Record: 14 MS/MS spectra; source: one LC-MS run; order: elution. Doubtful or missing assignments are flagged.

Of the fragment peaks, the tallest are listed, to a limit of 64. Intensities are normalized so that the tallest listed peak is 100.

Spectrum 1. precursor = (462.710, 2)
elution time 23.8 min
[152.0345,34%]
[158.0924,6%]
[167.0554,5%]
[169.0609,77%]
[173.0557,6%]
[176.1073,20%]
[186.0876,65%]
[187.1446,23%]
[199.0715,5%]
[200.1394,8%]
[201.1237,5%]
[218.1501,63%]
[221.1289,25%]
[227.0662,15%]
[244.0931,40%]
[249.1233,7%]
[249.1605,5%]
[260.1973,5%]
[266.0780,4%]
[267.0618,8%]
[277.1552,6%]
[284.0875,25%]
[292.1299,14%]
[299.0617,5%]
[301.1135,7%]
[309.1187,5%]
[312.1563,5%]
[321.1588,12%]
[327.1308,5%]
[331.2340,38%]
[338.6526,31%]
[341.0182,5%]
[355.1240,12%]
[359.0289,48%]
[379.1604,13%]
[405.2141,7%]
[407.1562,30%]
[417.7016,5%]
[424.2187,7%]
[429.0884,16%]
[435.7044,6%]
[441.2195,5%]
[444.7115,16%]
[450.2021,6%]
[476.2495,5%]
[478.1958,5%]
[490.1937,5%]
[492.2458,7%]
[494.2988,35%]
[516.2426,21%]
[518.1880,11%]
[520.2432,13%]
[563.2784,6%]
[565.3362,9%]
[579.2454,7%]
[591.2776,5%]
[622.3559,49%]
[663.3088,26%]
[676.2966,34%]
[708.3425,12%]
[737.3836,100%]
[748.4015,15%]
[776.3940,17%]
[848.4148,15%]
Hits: {"FTPEEC(pam)K": "30%", "anything else": "70%"}
Precursor neutral mass: 923.405 Da
Peak assignments:
a2: 221.1289
b2: 249.1233
y2: 321.1588
y5++: 338.6526
y3: 450.2021
y4: 579.2454
y5: 676.2966

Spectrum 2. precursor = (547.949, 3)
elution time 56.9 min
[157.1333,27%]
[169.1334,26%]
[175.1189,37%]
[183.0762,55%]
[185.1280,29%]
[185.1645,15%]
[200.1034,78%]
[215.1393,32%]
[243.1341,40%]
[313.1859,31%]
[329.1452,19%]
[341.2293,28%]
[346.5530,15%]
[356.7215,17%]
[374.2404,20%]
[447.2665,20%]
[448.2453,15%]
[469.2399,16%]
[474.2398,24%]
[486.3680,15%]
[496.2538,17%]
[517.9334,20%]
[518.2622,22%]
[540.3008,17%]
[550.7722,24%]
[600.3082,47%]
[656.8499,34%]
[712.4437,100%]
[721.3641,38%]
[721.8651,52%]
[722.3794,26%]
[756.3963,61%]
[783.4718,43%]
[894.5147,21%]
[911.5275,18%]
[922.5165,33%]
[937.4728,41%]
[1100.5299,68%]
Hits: {"AQELVYASRPYSEK selected as M+1": "90%"}
Formula: C73H113N19O24 | Bonds covered: 5 of 13 | Precursor neutral mass: 1640.825 Da (M+1 peak)
Peak assignments:
b2-NH3: 183.0762
b2: 200.1034
b3: 329.1452
y8++: 469.2399
y9++: 550.7722
y10++: 600.3082
y11++: 656.8499
y12++: 721.3641
y12++ iso1: 721.8651
y8: 937.4728
y9: 1100.5299

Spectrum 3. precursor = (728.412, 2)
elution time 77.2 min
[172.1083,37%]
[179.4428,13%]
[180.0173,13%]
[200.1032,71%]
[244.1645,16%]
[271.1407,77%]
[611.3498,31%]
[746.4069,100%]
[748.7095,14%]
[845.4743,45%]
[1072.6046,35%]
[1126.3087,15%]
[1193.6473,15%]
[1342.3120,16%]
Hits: {"(cam)-AAAINIVPTTTGAAK": "35%", "anything else": "65%"}
Precursor neutral mass: 1454.809 Da
Peak assignments:
a2: 172.1083
b2: 200.1032
b3: 271.1407
b6: 611.3498
y8: 746.4069
y9: 845.4743
y11: 1072.6046

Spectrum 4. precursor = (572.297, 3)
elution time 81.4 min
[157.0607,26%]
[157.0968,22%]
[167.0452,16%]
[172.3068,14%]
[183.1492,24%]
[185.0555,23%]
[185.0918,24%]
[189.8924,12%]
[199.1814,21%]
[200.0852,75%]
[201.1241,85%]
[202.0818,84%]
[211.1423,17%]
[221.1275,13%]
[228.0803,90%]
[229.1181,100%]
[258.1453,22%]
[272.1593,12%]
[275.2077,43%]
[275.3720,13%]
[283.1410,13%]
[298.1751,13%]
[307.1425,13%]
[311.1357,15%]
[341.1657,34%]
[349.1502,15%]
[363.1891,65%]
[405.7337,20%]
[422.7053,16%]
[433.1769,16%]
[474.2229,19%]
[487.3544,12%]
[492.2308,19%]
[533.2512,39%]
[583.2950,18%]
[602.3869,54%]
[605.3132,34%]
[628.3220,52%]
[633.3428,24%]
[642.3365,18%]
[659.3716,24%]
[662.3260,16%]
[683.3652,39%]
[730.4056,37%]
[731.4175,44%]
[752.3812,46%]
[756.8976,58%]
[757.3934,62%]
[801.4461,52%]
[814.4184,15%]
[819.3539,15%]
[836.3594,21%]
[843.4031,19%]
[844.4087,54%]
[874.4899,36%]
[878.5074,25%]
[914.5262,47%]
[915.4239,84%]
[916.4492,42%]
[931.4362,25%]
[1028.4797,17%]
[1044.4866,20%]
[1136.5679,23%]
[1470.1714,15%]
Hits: {"SNFTKEEFEDIVKK selected as M+1": "99%"}
Formula: C77H120N18O26 | Bonds covered: 8 of 13 | Precursor neutral mass: 1713.869 Da (M+1 peak)
Peak assignments:
b2-NH3: 185.0555
b2: 202.0818
y2: 275.2077
b3: 349.1502
b4-NH3: 433.1769
y4: 487.3544
b8++: 492.2308
y5: 602.3869
y11++: 683.3652
y6: 731.4175
y12++: 756.8976
y12++ iso1: 757.3934
b7-NH3: 819.3539
y7: 878.5074
y9: 1136.5679

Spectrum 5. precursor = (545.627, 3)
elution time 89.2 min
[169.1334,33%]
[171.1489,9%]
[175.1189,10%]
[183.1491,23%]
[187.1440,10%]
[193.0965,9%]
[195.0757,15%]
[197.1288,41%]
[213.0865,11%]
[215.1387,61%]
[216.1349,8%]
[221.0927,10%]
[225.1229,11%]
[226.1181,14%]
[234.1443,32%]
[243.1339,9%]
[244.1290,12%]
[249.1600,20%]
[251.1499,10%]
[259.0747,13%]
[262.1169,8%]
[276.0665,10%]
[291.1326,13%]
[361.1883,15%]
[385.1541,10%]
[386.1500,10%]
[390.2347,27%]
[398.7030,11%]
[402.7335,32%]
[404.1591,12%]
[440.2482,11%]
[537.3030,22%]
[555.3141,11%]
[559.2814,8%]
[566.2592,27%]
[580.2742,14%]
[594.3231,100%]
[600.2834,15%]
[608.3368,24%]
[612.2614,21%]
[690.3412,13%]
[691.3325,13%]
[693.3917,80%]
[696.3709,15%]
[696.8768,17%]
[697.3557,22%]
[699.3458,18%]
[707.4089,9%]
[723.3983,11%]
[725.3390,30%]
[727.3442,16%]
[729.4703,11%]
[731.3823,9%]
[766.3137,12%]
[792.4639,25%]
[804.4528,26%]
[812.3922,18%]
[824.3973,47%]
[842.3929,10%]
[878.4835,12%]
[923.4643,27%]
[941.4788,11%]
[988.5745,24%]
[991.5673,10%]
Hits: {"ELC(cam)DKPVVVGFGVSK selected as M+1": "99%"}
Formula: C73H120N18O22S | Bonds covered: 8 of 14 | Precursor neutral mass: 1633.859 Da (M+1 peak)
Peak assignments:
int(PV-CO): 169.1334
int(PV): 197.1288
a2: 215.1387
y2-H2O: 216.1349
b2-H2O: 225.1229
y2: 234.1443
b2: 243.1339
int(DK): 244.1290
int(GFG): 262.1169
int(C(cam)D): 276.0665
int(VGFG): 361.1883
b3-H2O: 385.1541
y4: 390.2347
int(C(cam)DK): 404.1591
int(DKPV): 440.2482
y5: 537.3030
y6: 594.3231
y7: 693.3917
y13++: 696.3709
y13++ iso1: 696.8768
y8: 792.4639
b7-H2O: 824.3973
b8-H2O: 923.4643
b8: 941.4788
y10: 988.5745

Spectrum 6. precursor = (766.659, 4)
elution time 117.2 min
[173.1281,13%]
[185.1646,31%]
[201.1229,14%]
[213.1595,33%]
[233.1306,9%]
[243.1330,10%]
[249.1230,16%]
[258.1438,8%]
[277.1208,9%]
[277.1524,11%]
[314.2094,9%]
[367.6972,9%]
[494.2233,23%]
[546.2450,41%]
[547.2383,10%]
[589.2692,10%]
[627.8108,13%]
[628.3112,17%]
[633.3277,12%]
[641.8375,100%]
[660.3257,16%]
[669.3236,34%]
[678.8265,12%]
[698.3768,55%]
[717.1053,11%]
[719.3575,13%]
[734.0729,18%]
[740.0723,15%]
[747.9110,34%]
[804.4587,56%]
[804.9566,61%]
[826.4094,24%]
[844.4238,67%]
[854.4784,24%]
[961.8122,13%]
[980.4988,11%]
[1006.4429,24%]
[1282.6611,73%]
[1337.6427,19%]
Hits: {"YLIHSETPPSETVLVLPSDHLIKDTEK selected as M+2": "90%"}
Formula: C138H221N33O45 | Bonds covered: 7 of 26 | Precursor neutral mass: 3062.607 Da (M+2 peak)
Peak assignments:
int(TV-CO): 173.1281
int(VL-CO): 185.1646
int(TV): 201.1229
int(VL): 213.1595
y2-H2O: 258.1438
b2: 277.1524
int(TVL): 314.2094
b11++: 627.8108
b11++ iso1: 628.3112
y11-NH3++: 633.3277
y11++: 641.8375
b12-H2O++: 669.3236
y12++: 698.3768
y20+++: 740.0723
y13++: 747.9110
y14++: 804.4587
y14++ iso1: 804.9566
b7-H2O: 826.4094
b7: 844.4238
y11: 1282.6611
b12-H2O: 1337.6427

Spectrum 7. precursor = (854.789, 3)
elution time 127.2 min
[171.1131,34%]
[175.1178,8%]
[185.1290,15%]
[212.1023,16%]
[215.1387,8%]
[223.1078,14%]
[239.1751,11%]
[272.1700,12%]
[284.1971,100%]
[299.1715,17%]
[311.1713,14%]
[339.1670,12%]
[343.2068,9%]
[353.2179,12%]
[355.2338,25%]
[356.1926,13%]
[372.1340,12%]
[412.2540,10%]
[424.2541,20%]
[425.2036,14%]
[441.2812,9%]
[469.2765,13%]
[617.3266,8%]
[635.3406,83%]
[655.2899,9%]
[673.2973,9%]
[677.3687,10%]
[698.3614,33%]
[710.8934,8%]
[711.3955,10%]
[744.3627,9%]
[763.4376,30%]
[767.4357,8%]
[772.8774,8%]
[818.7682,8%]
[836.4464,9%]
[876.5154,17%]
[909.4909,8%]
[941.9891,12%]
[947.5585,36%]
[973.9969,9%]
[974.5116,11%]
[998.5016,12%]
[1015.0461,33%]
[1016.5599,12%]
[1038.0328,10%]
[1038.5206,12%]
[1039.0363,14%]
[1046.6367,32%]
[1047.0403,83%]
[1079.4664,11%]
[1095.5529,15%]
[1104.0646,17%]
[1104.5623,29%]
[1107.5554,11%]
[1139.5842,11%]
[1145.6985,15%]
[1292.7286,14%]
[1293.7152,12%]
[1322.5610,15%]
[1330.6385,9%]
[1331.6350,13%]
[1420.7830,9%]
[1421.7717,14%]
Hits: {"GIIANPNC(cam)STIQM(ox)VVALKPIYDK selected as M+1": "99%"}
Formula: C113H189N29O34S2 | Bonds covered: 14 of 22 | Precursor neutral mass: 2561.345 Da (M+1 peak)
Peak assignments:
b2: 171.1131
int(IA): 185.1290
int(NP): 212.1023
int(TI): 215.1387
b3: 284.1971
int(IAN): 299.1715
b4: 355.2338
int(PNC(cam)): 372.1340
int(IIAN): 412.2540
y3: 425.2036
a5: 441.2812
b5: 469.2765
y5-H2O: 617.3266
y5: 635.3406
int(PNC(cam)STI): 673.2973
y12++: 710.8934
y12++ iso1: 711.3955
y6: 763.4376
y13++: 767.4357
y7: 876.5154
y8: 947.5585
y18-CH4SO++: 1015.0461
y18-H2O++: 1038.0328
y18-NH3++: 1038.5206
y9: 1046.6367
y18++: 1047.0403
y19-NH3++: 1095.5529
y19++: 1104.0646
y19++ iso1: 1104.5623
y20++: 1139.5842
y10: 1145.6985
y11: 1292.7286
y12: 1420.7830

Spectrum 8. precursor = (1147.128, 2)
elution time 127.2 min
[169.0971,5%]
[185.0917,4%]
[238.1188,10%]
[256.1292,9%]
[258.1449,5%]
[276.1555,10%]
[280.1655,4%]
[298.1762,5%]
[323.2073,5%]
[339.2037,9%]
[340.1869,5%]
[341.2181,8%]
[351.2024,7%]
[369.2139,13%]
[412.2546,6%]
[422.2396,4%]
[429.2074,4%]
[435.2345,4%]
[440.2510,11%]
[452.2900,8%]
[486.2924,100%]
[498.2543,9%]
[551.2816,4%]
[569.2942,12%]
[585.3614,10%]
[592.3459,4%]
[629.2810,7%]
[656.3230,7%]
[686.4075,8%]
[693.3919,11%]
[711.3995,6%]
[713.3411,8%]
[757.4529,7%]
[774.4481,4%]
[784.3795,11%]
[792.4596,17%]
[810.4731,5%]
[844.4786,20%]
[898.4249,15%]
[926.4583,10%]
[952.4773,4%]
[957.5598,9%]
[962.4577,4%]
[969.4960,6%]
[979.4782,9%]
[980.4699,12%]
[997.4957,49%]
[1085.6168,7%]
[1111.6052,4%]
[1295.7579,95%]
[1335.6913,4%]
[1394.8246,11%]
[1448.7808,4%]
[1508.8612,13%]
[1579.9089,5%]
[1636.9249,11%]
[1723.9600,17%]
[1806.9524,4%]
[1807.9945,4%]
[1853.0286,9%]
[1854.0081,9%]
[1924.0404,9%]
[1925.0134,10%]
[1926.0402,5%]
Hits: {"APSIAESGANVPIQISATVPIEK selected as M+1": "99%"}
Formula: C101H170N26O34 | Bonds covered: 18 of 22 | Precursor neutral mass: 2292.241 Da (M+1 peak)
Peak assignments:
b2: 169.0971
int(PS): 185.0917
b3-H2O: 238.1188
b3: 256.1292
y2-H2O: 258.1449
y2: 276.1555
int(PSI-H2O): 280.1655
int(PSI): 298.1762
int(PIQ): 339.2037
int(PIE): 340.1869
a4: 341.2181
b4-H2O: 351.2024
b4: 369.2139
a5: 412.2546
b5-H2O: 422.2396
b5: 440.2510
int(PIQI): 452.2900
y4: 486.2924
int(PSIAE): 498.2543
b6-H2O: 551.2816
b6: 569.2942
y5: 585.3614
b7: 656.3230
y6: 686.4075
b8: 713.3411
y7: 757.4529
b9: 784.3795
y8: 844.4786
b10: 898.4249
y9: 957.5598
a11: 969.4960
b11-H2O: 979.4782
b11-NH3: 980.4699
b11: 997.4957
y10: 1085.6168
y12: 1295.7579
b14: 1335.6913
y13: 1394.8246
b15: 1448.7808
y14: 1508.8612
y15: 1579.9089
y16: 1636.9249
y17: 1723.9600
b19: 1806.9524
y19: 1924.0404

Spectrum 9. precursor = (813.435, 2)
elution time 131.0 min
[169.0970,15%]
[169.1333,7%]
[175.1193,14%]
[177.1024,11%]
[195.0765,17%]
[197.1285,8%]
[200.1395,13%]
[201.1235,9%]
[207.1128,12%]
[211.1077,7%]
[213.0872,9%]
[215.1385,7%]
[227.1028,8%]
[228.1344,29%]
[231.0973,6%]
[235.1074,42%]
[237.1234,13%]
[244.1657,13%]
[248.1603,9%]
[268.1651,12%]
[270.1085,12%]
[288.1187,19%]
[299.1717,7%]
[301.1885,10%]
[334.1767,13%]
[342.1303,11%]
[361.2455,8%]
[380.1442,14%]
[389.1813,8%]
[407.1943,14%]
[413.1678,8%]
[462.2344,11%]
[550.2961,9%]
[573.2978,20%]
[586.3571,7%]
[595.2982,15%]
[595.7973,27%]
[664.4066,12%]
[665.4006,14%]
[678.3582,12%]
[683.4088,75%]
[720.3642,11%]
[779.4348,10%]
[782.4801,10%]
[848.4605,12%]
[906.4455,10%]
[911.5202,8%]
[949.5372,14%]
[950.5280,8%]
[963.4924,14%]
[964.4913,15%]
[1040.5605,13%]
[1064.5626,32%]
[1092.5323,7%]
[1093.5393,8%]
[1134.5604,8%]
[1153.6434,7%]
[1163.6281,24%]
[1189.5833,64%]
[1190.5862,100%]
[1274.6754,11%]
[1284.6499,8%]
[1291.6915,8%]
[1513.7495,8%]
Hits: {"YAVQVN(deam)GLDGFVITK selected as M+1": "85%", "anything else": "15%"}
Formula: C75H117N17O23 | Bonds covered: 9 of 14 | Precursor neutral mass: 1624.855 Da (M+1 peak)
Peak assignments:
a2: 207.1128
b2: 235.1074
y2: 248.1603
int(AVQ): 299.1717
b3: 334.1767
y3: 361.2455
b4: 462.2344
y6: 664.4066
y7: 779.4348
y9: 949.5372
y10: 1064.5626
y11: 1163.6281
y12-NH3: 1274.6754
y12: 1291.6915

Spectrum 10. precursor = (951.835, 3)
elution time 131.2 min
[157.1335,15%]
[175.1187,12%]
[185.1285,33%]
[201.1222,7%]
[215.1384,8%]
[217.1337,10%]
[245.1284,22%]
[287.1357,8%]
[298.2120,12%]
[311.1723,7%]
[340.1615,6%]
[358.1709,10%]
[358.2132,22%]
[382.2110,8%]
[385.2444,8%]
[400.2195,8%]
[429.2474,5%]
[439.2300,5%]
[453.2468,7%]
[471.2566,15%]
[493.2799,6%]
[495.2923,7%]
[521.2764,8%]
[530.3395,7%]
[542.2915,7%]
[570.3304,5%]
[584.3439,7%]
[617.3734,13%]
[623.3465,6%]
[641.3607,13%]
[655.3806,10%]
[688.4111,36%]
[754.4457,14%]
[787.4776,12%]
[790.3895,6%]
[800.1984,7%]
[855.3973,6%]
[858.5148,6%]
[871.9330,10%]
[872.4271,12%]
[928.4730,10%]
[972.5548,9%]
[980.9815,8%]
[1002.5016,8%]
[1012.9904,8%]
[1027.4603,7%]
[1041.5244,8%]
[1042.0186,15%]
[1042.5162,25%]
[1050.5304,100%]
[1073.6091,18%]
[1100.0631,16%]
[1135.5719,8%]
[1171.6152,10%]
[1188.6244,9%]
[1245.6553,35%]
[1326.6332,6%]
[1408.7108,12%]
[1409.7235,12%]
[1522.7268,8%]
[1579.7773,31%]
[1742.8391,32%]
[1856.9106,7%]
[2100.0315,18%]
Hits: {"LALSQAAVPFIYGNYGDTNAVASGLK(cam)R": "70%", "anything else": "30%"}
Precursor neutral mass: 2852.483 Da
Peak assignments:
a2: 157.1335
y1: 175.1187
b2: 185.1285
int(LS): 201.1222
int(PF-CO): 217.1337
int(PF): 245.1284
int(SQA): 287.1357
b3: 298.2120
int(SQAA): 358.1709
int(PFI): 358.2132
b4: 385.2444
int(ALSQ): 400.2195
b5-H2O: 495.2923
int(PFIY): 521.2764
y4: 530.3395
b6: 584.3439
y5: 617.3734
b7: 655.3806
y6: 688.4111
b8: 754.4457
y7: 787.4776
y15++: 790.3895
y8: 858.5148
y16++: 871.9330
y16++ iso1: 872.4271
y17++: 928.4730
y9: 972.5548
y19-H2O++: 1041.5244
y19-NH3++: 1042.0186
y19-NH3++ iso1: 1042.5162
y19++: 1050.5304
y10: 1073.6091
y20++: 1100.0631
y21++: 1135.5719
y11-NH3: 1171.6152
y11: 1188.6244
y12: 1245.6553
y13: 1408.7108
y13 iso1: 1409.7235
y15: 1579.7773
y16: 1742.8391
y19: 2100.0315

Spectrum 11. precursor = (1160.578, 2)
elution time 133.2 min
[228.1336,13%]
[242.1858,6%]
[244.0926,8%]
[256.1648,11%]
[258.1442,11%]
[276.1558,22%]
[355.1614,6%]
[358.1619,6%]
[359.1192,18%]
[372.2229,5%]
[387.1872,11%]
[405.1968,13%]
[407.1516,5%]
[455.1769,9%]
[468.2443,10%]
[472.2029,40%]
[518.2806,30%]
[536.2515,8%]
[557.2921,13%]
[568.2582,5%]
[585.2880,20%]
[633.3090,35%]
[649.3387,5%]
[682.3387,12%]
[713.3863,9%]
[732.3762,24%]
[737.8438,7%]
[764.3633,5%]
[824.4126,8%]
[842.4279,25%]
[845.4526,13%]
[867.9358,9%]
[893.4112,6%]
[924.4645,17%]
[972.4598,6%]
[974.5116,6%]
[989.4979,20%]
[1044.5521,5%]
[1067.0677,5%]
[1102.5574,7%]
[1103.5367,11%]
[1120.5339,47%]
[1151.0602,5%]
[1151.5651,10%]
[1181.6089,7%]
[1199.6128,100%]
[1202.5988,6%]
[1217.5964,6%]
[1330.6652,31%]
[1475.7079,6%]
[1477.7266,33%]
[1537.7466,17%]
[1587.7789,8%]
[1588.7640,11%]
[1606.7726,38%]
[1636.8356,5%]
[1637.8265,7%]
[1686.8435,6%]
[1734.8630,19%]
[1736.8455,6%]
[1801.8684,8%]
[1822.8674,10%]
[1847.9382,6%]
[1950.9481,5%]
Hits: {"INEDLKEFMPQEIVDLEEK selected as M+1": "99%"}
Formula: C102H163N23O36S | Bonds covered: 16 of 18 | Precursor neutral mass: 2319.141 Da (M+1 peak)
Peak assignments:
b2: 228.1336
int(LK): 242.1858
int(NE): 244.0926
y2-H2O: 258.1442
y2: 276.1558
int(PQE): 355.1614
int(EDL): 358.1619
int(NED): 359.1192
y3-H2O: 387.1872
y3: 405.1968
b4-NH3: 455.1769
int(PQEI): 468.2443
b4: 472.2029
y4: 518.2806
int(KEFM): 536.2515
a5: 557.2921
b5-NH3: 568.2582
b5: 585.2880
y5: 633.3090
int(PQEIVD): 682.3387
b6: 713.3863
y6: 732.3762
b12++: 737.8438
b7-H2O: 824.4126
b7: 842.4279
y7: 845.4526
y14++: 867.9358
y15++: 924.4645
b8-NH3: 972.4598
y8: 974.5116
b8: 989.4979
y9: 1102.5574
y18++: 1103.5367
b9: 1120.5339
prec-H2O++: 1151.0602
prec-NH3++: 1151.5651
y10-H2O: 1181.6089
y10: 1199.6128
b10: 1217.5964
y11: 1330.6652
y12: 1477.7266
b13: 1587.7789
y13-H2O: 1588.7640
y13: 1606.7726
b14: 1686.8435
y14: 1734.8630
b15: 1801.8684
y15: 1847.9382

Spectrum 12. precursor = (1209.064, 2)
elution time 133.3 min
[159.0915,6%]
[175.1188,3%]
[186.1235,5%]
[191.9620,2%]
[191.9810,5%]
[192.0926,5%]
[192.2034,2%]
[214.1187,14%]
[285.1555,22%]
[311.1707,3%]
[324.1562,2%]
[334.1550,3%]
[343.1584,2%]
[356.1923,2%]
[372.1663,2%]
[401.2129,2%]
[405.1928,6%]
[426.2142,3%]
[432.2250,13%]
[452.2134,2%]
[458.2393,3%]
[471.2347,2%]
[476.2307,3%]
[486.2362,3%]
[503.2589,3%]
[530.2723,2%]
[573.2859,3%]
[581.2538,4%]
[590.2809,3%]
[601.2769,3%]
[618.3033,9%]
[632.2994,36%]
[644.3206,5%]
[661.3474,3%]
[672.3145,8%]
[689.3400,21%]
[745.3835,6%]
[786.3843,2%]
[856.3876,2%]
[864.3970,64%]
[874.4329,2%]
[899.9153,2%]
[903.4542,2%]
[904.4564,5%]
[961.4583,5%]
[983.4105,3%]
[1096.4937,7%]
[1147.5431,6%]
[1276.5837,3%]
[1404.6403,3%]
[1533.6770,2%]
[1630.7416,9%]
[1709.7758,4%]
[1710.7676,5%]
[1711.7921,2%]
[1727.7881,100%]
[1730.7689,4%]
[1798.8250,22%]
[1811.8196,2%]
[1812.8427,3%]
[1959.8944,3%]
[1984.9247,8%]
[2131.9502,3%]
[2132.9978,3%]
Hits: {"NVAFWAPPEQEWSEIPSSGER selected as M+1": "99%"}
Formula: C109H154N28O35 | Bonds covered: 15 of 20 | Precursor neutral mass: 2416.113 Da (M+1 peak)
Peak assignments:
imm W: 159.0915
y1: 175.1188
a2: 186.1235
b2: 214.1187
b3: 285.1555
int(PPE): 324.1562
int(FW): 334.1550
int(AFW): 405.1928
b4: 432.2250
int(PPEQ): 452.2134
int(AFWA): 476.2307
int(PPEQE): 581.2538
b5-NH3: 601.2769
b5: 618.3033
y6: 632.2994
a6: 661.3474
b6-NH3: 672.3145
b6: 689.3400
y7: 745.3835
y15++: 864.3970
y8: 874.4329
y16++: 899.9153
y9: 961.4583
y10: 1147.5431
y11: 1276.5837
y12: 1404.6403
y13: 1533.6770
y14: 1630.7416
y15-H2O: 1709.7758
y15-NH3: 1710.7676
y15: 1727.7881
y16: 1798.8250

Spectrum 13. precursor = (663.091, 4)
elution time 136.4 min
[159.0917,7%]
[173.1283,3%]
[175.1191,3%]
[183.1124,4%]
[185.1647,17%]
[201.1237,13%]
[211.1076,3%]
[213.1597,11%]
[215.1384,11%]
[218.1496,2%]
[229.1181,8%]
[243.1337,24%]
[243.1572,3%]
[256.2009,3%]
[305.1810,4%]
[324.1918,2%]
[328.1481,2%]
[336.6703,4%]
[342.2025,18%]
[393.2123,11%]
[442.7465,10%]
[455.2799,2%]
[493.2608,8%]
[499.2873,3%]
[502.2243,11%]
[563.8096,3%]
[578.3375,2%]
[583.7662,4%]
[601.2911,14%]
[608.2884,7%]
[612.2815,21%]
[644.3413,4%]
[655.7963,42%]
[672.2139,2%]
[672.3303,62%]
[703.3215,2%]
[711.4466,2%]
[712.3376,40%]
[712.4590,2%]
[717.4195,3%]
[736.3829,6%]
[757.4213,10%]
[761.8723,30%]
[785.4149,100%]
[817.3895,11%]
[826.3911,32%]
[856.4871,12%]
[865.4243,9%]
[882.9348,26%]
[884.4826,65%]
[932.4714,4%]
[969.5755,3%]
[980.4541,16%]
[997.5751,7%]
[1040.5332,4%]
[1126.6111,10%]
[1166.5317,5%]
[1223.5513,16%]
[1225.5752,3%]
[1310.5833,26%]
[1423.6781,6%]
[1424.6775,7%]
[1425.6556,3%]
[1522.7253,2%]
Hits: {"RTEDVALVLEVISGWDEKDSTSAK selected as M+1": "99%"}
Formula: C114H186N30O42 | Bonds covered: 18 of 23 | Precursor neutral mass: 2648.335 Da (M+1 peak)
Peak assignments:
imm W: 159.0917
int(LV-CO): 185.1647
y2-NH3: 201.1237
int(EV-H2O): 211.1076
int(LV): 213.1597
int(LE-CO): 215.1384
y2: 218.1496
int(EV): 229.1181
int(LE): 243.1337
y3: 305.1810
int(VLE-H2O): 324.1918
b6++: 336.6703
int(VLE): 342.2025
b7++: 393.2123
b8++: 442.7465
y5: 493.2608
b9++: 499.2873
b4: 502.2243
b10++: 563.8096
y10++: 583.7662
b5: 601.2911
y6: 608.2884
y11++: 612.2815
y12++: 655.7963
b6: 672.3303
y13++: 712.3376
y7: 736.3829
a7: 757.4213
y14++: 761.8723
b7: 785.4149
y15-H2O++: 817.3895
y15++: 826.3911
a8: 856.4871
y8: 865.4243
y16++: 882.9348
b8: 884.4826
y17++: 932.4714
a9: 969.5755
y9: 980.4541
b9: 997.5751
b10: 1126.6111
y10: 1166.5317
y11: 1223.5513
y12: 1310.5833
y13: 1423.6781
y13 iso1: 1424.6775
y14: 1522.7253

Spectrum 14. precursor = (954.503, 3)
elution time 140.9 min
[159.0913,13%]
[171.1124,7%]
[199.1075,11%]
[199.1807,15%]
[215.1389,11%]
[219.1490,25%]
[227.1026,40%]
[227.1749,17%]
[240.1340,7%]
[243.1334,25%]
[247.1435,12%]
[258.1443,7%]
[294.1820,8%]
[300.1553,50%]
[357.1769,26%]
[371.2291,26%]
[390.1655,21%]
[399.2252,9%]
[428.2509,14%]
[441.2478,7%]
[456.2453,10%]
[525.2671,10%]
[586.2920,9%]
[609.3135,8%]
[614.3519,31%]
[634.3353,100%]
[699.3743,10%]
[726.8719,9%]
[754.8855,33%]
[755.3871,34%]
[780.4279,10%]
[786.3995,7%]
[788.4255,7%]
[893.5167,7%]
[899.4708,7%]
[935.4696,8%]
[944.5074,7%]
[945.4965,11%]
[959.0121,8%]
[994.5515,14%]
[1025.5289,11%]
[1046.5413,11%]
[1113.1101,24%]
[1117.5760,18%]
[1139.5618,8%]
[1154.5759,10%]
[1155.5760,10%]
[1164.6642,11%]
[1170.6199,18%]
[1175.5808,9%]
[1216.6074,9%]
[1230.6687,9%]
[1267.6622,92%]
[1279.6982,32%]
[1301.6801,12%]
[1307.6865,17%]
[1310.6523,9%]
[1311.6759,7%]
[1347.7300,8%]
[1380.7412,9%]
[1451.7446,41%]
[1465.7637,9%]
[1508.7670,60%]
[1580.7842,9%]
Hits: {"VFPEYPVISLSTFLPPEGVGADELRK selected as M+1": "90%"}
Formula: C134H206N30O39 | Bonds covered: 8 of 25 | Precursor neutral mass: 2860.487 Da (M+1 peak)
Peak assignments:
a2: 219.1490
b2: 247.1435
int(PEY): 390.1655
y12++: 634.3353
int(PEYPVI): 699.3743
y7: 788.4255
y9: 944.5074
b8: 945.4965
y21++: 1113.1101
y11: 1170.6199
y12: 1267.6622
y24++: 1307.6865
y13: 1380.7412

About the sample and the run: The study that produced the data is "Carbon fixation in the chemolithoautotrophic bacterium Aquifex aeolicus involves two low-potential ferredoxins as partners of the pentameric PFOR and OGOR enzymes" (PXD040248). Species of origin: Aquifex aeolicus. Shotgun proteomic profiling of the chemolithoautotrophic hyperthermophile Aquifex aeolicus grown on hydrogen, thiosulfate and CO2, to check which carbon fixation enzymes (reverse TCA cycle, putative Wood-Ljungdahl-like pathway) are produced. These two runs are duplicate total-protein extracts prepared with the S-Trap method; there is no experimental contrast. Proteins were cut into peptides with trypsin. For these measurements the instrument was Q Exactive and fragmentation was done by HCD.